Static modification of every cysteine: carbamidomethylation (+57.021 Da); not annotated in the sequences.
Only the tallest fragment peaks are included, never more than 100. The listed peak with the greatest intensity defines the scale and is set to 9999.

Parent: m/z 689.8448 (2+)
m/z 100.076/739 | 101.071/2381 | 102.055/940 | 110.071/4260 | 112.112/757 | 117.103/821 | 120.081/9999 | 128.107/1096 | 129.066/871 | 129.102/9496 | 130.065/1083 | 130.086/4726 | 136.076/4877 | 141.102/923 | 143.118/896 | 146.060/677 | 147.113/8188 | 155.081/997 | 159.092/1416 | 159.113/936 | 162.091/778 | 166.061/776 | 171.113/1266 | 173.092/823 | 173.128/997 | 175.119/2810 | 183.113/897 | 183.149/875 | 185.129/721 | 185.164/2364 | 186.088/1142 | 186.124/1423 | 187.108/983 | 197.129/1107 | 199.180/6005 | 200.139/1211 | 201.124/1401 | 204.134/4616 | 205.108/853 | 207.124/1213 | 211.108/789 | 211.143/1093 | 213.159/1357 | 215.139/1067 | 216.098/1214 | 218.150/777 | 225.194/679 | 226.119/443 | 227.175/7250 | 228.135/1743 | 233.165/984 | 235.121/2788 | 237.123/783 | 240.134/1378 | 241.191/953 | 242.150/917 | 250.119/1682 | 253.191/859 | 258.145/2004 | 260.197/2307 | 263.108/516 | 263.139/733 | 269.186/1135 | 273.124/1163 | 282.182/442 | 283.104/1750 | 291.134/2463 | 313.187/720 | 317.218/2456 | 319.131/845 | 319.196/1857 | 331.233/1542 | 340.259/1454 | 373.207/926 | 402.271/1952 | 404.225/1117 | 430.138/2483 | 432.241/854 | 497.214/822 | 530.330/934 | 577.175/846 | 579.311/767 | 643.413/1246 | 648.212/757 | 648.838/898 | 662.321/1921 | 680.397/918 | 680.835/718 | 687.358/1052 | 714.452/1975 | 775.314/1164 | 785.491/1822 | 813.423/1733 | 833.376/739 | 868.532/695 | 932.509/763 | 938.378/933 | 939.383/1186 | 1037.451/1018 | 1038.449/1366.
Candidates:
#1 QGNM(+15.99)M(+15.99)AALQAALK	near certain, 99%
Modified residues: oxidation on M4 and oxidation on M5
Share of listed intensity explained: 27%
Bonds covered: 9 of 12
Protein's organism: Taeniopygia guttata
Residues whose order the peaks leave open: Q1-G2, N3-M5
Peak identities: 101.071 (a1); 129.102 (y1-H2O); 130.086 (y1-NH3); 147.113 (y1); 186.088 (b2); 260.197 (y2); 283.104 (b3-NH3); 313.187 (int. ALQ); 331.233 (y3); 402.271 (y4); 430.138 (b4-NH3); 530.330 (y5); 577.175 (b5-NH3); 643.413 (y6); 648.212 (b6-NH3); 680.835 (parent-H2O++); 714.452 (y7); 785.491 (y8)

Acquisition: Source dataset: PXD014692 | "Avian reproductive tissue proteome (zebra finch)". Sampled organism(s): Taeniopygia guttata. Digested with trypsin. Instrument: Q Exactive, HCD.